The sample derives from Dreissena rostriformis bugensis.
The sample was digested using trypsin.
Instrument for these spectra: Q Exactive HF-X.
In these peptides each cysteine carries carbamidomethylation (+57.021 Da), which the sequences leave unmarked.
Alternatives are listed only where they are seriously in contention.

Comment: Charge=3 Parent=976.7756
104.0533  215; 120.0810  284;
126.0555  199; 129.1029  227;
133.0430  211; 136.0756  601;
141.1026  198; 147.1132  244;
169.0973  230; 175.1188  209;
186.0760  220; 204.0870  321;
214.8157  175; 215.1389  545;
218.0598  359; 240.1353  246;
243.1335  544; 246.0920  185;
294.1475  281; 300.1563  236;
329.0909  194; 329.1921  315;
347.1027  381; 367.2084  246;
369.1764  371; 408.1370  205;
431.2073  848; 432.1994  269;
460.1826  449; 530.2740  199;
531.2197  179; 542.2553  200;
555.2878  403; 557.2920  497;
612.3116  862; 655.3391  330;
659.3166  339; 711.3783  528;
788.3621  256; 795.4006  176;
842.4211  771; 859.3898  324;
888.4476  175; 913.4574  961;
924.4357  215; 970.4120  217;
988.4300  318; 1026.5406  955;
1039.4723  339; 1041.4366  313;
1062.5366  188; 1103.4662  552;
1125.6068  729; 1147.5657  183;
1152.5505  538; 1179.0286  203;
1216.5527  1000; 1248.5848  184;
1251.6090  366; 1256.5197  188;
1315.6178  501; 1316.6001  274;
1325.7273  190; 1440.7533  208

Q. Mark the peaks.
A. {"147.1132": "y1", "294.1475": "y2", "431.2073": "y3", "530.2740": "y4", "659.3166": "y5", "788.3621": "y6", "859.3898": "y7", "988.4300": "y8", "1103.4662": "y9", "1216.5527": "y10", "1315.6178": "y11", "243.1335": "b2", "300.1563": "b3", "460.1826": "b4", "129.1029": "y1-H2O", "367.2084": "y3-CH4SO", "795.4006": "y7-CH4SO", "924.4357": "y8-CH4SO", "970.4120": "y8-H2O", "1039.4723": "y9-CH4SO", "1152.5505": "y10-CH4SO", "215.1389": "a2", "329.0909": "int(EGC-H2O)", "347.1027": "int(EGC)", "408.1370": "int(DEY)", "104.0533": "M immonium", "120.0810": "F immonium", "133.0430": "C(cam) immonium", "136.0756": "Y immonium"}

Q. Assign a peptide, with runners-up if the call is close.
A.
#1 IEGCIAGFDEYMNLVLDEAEEVHM[+15.9949]K | 99%

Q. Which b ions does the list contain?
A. b2, b3 and b4.